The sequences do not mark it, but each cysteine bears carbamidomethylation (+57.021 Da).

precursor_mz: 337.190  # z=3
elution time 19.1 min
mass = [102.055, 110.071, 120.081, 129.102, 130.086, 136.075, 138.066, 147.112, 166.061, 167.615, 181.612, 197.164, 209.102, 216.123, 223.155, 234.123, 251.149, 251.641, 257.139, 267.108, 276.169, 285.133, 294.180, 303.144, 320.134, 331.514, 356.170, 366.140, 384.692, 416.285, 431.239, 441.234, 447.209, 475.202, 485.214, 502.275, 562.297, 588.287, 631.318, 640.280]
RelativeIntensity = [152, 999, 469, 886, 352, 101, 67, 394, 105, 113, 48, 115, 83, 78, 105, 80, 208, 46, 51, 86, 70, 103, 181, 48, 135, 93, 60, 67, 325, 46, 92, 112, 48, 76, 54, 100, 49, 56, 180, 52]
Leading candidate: KLHEAHFK [very high]
PTMs: none
Formula: C47H72N14O11
Calculated monoisotopic mass: 1008.5505 Da
Intensity explained: 84%
Cleavages seen: 7 of 7
From protein: Nucleolar and spindle-associated protein 1 (NUSAP1, Q9BXS6)
Protein positions: 187-194
Organism: Homo sapiens
Order not fixed by the main ion series: none
Peak labels:
147.112,y1
294.180,y2
431.239,y3
216.123,y3++
502.275,y4
251.641,y4++
631.318,y5
384.692,y6++
441.234,y7++
129.102,y1-H2O
130.086,y1-NH3
276.169,y2-H2O
181.612,b3-NH3++
562.297,b5-NH3
331.514,p-NH3+++
209.102,int AH
223.155,int LH-CO
251.149,int LH
257.139,int HF-CO
267.108,int HE
285.133,int HF
356.170,int AHF
475.202,int HEAH
485.214,int EAHF
102.055,Imm-E
110.071,Imm-H
120.081,Imm-F

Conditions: The biological material was derived from Homo sapiens. Sample conditions: method: strong cation exchange fractionation; extract: strong cation exchange peptide fraction; fraction: SCX fraction X. Digestion was done with trypsin. Which fragmentation method? HCD.